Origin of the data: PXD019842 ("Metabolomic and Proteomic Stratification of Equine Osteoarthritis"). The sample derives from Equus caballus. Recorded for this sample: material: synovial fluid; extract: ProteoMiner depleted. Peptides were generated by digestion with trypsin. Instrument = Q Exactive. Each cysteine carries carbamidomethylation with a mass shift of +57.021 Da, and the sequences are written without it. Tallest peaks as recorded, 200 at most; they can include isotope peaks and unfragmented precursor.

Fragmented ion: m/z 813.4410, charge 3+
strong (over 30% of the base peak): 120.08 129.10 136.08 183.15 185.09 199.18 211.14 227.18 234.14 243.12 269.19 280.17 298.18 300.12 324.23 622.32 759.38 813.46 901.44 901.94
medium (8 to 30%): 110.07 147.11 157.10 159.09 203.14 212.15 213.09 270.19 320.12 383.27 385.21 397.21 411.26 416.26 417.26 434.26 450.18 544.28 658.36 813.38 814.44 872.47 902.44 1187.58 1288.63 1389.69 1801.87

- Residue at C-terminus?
  K (lysine).

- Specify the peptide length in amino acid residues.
  It contains 22 residues.

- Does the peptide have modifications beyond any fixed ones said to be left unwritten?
  The answer is no.

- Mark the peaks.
  110.07 imm. H | 129.10 y1-H2O | 147.11 y1 | 159.09 imm. W | 199.18 a2 | 227.18 b2 | 234.14 y2 | 280.17 internal LSP-H2O | 298.18 internal LSP | 300.12 internal PDS | 324.23 internal PLL | 383.27 a4 | 411.26 b4 | 416.26 y4-H2O | 434.26 y4 | 622.32 y6 | 759.38 y7 | 872.47 y8 | 901.44 y16++ | 901.94 y16++ M+1 | 902.44 y16++ M+2 | 1187.58 y10 | 1288.63 y11 | 1389.69 y12 | 1801.87 y16

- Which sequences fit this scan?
  LLSPLLPDSLTTWEIHGMSLSK
Posterior probability: 0.99
Lower-ranked matches: nothing close

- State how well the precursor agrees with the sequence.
  The calculated value is m/z 813.4382, and the resulting error is +3.5 ppm.

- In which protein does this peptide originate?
  C4a anaphylatoxin (LOC100059239, A0A9L0R7H5), residues 794 to 815.